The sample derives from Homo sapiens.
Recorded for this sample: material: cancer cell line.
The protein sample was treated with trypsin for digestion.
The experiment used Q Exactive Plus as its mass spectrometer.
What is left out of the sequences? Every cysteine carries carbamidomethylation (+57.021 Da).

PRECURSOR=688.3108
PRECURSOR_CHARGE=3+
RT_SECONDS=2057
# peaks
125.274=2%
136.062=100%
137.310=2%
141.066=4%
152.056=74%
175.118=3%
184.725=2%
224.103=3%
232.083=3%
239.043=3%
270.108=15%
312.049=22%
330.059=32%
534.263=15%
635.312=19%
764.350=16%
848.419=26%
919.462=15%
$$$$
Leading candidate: S(ph)AEPRPELGPGQETGTNSR - 90%
PTMs: phosphorylation on S1
Formula: C80H132N27O35P
Theoretical neutral mass: 2061.9117 Da
Precursor error: -0.5 ppm
Matched intensity: 33%
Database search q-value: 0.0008
Measured neutral mass: 2061.911 Da
Residues whose order the peaks leave open: S1-A2, P4-Q12, G15-S18
Annotation: 141.066 [b2-H3PO4], 175.118 [y1], 239.043 [b2], 270.108 [b3-H3PO4], 534.263 [y5], 635.312 [y6], 764.350 [y7], 848.419 [y16^2], 919.462 [b9-H3PO4]